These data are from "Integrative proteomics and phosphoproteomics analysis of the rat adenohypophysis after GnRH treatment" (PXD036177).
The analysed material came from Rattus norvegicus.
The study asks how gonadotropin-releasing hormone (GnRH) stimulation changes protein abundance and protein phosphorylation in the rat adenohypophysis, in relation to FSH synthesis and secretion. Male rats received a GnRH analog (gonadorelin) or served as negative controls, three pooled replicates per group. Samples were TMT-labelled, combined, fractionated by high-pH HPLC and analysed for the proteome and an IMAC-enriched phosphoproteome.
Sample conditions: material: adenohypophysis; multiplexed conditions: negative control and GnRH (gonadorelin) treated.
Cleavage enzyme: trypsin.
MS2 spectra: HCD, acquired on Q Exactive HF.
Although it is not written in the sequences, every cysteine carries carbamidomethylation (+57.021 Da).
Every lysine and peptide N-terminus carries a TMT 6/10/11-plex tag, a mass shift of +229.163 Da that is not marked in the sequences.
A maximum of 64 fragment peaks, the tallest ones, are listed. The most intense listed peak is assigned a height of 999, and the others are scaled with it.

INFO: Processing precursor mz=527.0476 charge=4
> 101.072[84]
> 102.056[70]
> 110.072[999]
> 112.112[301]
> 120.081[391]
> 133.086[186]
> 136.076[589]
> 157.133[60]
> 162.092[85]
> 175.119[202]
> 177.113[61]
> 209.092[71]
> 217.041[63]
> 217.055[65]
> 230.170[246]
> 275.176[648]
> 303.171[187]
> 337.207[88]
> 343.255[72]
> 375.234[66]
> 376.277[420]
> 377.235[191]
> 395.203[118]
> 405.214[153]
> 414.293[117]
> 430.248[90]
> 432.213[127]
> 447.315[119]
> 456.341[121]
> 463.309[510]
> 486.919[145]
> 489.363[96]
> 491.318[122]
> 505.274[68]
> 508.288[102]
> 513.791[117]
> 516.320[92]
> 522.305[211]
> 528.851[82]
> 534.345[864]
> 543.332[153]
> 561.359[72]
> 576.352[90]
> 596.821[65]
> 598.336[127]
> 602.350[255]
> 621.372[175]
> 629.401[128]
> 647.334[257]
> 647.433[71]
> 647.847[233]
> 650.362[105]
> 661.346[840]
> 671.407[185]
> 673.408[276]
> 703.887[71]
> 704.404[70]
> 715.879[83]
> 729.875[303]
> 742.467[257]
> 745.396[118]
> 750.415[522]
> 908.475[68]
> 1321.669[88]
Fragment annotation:
ion	m/z
y1 +K	376.277
y2 +S	463.309
y3 +A	534.345
y4 +L	647.433
y10^2+	703.887
b1 +F	377.235
b3 +PQ	602.350
b9	1321.669
b10^2+ +H	729.875
imm. Q	101.072
imm. H	110.072
imm. F	120.081
intact tag	230.170
Peptide: FPQPLNMLEHLASK + a sodium ion in place of a proton (+21.982 Da) (site open)
Reliability: fairly high, 90%
Measured neutral mass: 2104.161 Da